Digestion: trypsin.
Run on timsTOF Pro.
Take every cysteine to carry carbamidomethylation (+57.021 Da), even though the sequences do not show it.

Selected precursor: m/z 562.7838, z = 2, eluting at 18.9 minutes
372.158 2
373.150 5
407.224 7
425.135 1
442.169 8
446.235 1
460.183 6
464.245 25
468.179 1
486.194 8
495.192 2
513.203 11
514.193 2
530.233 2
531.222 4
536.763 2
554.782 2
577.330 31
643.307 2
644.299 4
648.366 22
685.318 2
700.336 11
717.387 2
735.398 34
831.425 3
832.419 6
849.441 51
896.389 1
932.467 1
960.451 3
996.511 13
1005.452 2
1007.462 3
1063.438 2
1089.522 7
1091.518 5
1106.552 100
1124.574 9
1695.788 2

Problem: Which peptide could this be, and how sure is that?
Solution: QFNSALGPYK (99%)

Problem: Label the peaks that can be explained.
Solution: y3 (407.224), y4 (464.245), y5 (577.330), y6 (648.366), y7 (735.398), y8 (849.441), y9 (996.511), y4-H2O (446.235), y7-H2O (717.387), y8-H2O (831.425), y8-NH3 (832.419), b3-NH3 (373.150), b4-NH3 (460.183), b5-H2O (530.233), b6-NH3 (644.299), b7-H2O (700.336), b9-H2O (960.451)

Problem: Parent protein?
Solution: Glutamate dehydrogenase (PDIGIT_LOCUS11818, A0A9W4UM32), residues 68 to 77.

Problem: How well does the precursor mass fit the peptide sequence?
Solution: Using the theoretical m/z of 562.7904, one obtains an error of -11.7 ppm.

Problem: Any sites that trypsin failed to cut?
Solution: None were missed.

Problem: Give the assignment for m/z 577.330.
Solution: The ion observed at m/z 577.330 is y5. It represents the last 5 residues (LGPYK), charge 1+.